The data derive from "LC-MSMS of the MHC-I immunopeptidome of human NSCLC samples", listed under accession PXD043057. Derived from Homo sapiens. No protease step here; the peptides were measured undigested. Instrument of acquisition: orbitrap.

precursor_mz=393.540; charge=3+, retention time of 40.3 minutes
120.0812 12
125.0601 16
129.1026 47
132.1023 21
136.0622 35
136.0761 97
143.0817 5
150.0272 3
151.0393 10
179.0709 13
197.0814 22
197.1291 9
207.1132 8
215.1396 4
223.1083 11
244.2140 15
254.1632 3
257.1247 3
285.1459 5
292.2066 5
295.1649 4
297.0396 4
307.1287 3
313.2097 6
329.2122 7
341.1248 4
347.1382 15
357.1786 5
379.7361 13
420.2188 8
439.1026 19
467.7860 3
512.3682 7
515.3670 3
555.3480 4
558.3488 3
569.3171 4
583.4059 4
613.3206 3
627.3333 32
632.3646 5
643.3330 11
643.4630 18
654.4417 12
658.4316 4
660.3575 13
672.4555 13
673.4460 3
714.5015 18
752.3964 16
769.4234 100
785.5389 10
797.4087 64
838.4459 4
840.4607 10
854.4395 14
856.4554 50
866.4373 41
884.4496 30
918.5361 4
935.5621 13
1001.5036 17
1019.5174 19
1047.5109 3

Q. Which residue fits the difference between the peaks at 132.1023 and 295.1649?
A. For a gap of 163.0626, the match is tyrosine (Y), with residue mass 163.0633.

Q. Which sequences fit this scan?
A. RPRYSHSYL
Certainty: 98%

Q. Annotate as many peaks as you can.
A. 769.42 (a6), 136.08 (imm(Y)), 797.41 (b6), 856.46 (a7), 866.44 (b7-H2O), 884.45 (b7), 132.10 (y1), 1019.52 (a8), 660.36 (b5), 643.33 (b5-NH3), 632.36 (a5), 295.16 (y2), 1047.51 (b8), 254.16 (b2)

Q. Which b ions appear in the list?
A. b2, b5, b6, b7 and b8.